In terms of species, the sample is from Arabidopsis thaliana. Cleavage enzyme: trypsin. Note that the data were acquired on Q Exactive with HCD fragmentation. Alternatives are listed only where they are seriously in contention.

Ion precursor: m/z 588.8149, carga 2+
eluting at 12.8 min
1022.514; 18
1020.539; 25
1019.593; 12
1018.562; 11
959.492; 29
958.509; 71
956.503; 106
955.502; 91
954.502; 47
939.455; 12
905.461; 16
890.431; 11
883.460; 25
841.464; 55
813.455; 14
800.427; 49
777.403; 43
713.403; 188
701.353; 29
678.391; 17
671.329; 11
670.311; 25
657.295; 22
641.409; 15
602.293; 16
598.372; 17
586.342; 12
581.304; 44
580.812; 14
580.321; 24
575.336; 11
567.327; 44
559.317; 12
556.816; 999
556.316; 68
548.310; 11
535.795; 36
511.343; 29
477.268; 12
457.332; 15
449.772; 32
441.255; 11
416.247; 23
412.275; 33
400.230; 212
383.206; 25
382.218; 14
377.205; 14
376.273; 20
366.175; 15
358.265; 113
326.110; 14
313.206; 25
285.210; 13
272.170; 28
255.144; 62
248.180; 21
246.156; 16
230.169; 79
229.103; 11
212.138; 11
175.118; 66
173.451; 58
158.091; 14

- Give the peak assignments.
  y1 +R = 175.12 | y2 +P = 272.17 | y3 +Q = 400.23 | y5 +SD = 602.29 | y6 +V = 701.35 | y7 +V = 800.43 | b1 +(+229.16)-M(+15.99) = 377.21 | b3 +VV = 575.34 | b5 +SD = 777.40 | b6 +Q = 905.46 | y1-NH3 = 158.09 | y2-NH3 = 255.14 | y3-H2O = 382.22 | y3-NH3 = 383.21 | b2-CH4SO = 412.28 | b3-CH4SO = 511.34 | b4-CH4SO = 598.37 | b5-CH4SO = 713.40 | b6-CH4SO = 841.46 | precursor-CH4SO 2+ = 556.82 | whole tag = 230.17

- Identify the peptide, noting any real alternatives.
  (+229.16)-M(+15.99)VVSDQPR
Reliability: 99%

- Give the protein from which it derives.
  Auxin efflux carrier component 4 (PIN4, Q8RWZ6), residues 386 to 393 (not unique: other genes encoding it, 1).